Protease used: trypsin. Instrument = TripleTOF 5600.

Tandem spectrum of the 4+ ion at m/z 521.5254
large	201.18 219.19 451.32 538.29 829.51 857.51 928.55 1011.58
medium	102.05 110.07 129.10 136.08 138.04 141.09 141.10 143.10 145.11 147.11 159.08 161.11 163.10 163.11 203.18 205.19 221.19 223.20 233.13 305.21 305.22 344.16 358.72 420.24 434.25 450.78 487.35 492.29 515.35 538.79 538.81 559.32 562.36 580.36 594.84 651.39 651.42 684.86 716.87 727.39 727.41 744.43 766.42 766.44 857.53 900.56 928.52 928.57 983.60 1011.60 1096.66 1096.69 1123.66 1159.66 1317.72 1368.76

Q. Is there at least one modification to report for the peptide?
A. Yes, namely an iTRAQ 8-plex tag on the N-terminus, oxidation on M7 and an iTRAQ 8-plex tag on K13.

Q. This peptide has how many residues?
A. Peptide length = 13 residues.

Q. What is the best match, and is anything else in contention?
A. (+304.21)-DRPALAM(+15.99)IEDAEK(+304.21)
Estimated confidence: high

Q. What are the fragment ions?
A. 102.05 is E immonium | 420.24 is b1 | 451.32 is y1 | 538.29 is b7^2+ | 559.32 is b2-17 | 562.36 is y2-18 | 580.36 is y2 | 594.84 is b8^2+ | 651.39 is y3 | 716.87 is b10^2+ | 727.41 is b4-17 | 744.43 is b4 | 766.42 is y4 | 857.51 is b5 | 928.55 is b6 | 1011.58 is b7-64 | 1317.72 is b9

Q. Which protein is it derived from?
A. Cysteine synthase (Ahy_B04g072149, A0A444ZMJ6), residues 102 to 114 (not unique: other genes encoding it, 1).

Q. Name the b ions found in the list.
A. b1, b4, b5, b6, b7, b8, b9 and b10.